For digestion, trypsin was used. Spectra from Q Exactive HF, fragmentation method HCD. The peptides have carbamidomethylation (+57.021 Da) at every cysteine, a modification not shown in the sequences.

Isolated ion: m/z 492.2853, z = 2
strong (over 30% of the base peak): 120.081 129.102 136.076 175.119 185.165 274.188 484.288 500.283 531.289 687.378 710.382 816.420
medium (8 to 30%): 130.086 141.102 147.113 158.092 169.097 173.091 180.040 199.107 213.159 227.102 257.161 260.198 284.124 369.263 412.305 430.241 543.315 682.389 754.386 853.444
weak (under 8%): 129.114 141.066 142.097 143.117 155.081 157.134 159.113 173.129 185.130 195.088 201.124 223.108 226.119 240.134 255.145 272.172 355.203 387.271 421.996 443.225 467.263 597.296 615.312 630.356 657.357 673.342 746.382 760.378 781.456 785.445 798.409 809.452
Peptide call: LVRDPEVR
Certainty: strong
Theoretical neutral mass: 982.5560 Da
Share of listed intensity explained: 48%
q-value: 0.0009
Measured neutral mass: 982.556 Da
Identified fragments: 175.12 -> y1 | 274.19 -> y2 | 500.28 -> y4 | 615.31 -> y5 | 213.16 -> b2 | 369.26 -> b3 | 484.29 -> b4 | 710.38 -> b6 | 809.45 -> b7 | 158.09 -> y1-17 | 257.16 -> y2-17 | 597.30 -> y5-18 | 754.39 -> y6-17 | 467.26 -> b4-17 | 185.17 -> a2 | 682.39 -> a6 | 781.46 -> a7 | 199.11 -> PE-28 internal | 227.10 -> PE internal | 129.11 -> immonium R